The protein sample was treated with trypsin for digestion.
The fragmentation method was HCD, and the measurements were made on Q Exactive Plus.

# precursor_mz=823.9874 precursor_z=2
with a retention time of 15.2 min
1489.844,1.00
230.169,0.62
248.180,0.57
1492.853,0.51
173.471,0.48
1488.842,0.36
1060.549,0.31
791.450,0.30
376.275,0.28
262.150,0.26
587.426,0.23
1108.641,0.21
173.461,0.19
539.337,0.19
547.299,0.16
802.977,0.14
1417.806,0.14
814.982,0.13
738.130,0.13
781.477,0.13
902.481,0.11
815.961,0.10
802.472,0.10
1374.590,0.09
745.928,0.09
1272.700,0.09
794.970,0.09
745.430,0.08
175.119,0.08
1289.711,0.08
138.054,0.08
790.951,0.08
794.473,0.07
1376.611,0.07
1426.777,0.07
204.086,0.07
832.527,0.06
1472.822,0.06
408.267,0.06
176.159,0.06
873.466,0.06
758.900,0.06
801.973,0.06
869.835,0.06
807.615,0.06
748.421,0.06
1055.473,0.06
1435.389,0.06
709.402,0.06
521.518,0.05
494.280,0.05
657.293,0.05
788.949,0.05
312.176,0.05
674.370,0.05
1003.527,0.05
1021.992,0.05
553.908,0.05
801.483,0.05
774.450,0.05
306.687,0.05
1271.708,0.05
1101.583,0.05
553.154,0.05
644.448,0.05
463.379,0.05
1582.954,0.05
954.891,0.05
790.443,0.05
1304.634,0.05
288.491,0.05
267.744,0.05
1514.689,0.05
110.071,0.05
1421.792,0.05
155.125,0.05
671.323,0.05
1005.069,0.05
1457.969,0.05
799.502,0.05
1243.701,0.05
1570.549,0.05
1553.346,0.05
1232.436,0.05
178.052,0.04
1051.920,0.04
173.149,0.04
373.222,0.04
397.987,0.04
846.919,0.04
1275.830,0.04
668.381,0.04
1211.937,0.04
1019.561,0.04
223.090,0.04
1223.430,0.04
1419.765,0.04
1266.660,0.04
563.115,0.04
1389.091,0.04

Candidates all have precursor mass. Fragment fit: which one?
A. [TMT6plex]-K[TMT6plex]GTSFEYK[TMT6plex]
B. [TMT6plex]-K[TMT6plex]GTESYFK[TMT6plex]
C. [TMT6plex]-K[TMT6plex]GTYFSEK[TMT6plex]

Answer A: [TMT6plex]-K[TMT6plex]GTSFEYK[TMT6plex].

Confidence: 0.99
Fragment matches:
230.17: cleaved tag
376.28: y1
539.34: y2
587.43: b1
644.45: b2
668.38: y3
814.98: parent-H2O^2
832.53: b4
902.48: y5
1003.53: y6
1060.55: y7
1108.64: b6
1243.70: a7
1271.71: b7